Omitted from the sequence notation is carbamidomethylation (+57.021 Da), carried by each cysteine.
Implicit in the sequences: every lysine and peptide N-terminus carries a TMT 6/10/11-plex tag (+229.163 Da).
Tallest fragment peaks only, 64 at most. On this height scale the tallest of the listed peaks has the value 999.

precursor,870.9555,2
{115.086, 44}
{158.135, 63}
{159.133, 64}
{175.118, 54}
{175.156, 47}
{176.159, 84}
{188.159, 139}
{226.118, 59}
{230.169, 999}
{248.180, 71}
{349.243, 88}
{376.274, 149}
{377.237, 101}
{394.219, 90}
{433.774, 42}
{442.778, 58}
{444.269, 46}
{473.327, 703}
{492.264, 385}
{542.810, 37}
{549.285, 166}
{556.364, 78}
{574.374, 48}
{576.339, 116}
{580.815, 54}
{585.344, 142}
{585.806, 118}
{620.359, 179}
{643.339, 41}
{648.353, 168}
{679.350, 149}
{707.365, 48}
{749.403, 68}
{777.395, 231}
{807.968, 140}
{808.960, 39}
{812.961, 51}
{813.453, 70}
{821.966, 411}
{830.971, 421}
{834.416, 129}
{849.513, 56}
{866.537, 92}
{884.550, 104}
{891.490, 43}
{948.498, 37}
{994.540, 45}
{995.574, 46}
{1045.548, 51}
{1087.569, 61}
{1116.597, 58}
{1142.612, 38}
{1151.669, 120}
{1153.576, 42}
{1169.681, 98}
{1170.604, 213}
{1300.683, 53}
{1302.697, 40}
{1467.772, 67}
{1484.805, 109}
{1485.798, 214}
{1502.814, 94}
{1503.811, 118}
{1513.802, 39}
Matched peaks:
y(1)	376.274
y(2)	473.327
b(1)	377.237
b(2)	492.264
b(3)	549.285
b(4)	648.353
b(5)	777.395
b(6)	834.416
b(8)	1087.569
y(3)-H3PO4	556.364
y(6)-H3PO4	866.537
y(6)-H3PO4++	433.774
y(7)-H3PO4	995.574
y(9)-H3PO4	1151.669
y(9)-H3PO4++	576.339
b(9)-H3PO4	1170.604
b(9)-H3PO4++	585.806
a(1)	349.243
a(4)	620.359
a(5)	749.403
prec-H3PO4++	821.966
cleaved tag	230.169
Suggested sequence: FDGVEGPRT(ph)PK [confident]
Modifications: phosphorylation on T9
Explained intensity: 58%
Bond coverage: 9 of 10
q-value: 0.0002
Organism: Homo sapiens
Precursor neutral mass: 1739.896 Da

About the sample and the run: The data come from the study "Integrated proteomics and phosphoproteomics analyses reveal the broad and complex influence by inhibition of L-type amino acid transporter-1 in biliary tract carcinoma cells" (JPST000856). Organism: Homo sapiens. Sample conditions: strain: KKU-100; material: biliary tract cancer cells; extract: IMAC phosphopeptide enrichment. Peptides were generated by digestion with trypsin. Analysis was carried out on Q Exactive.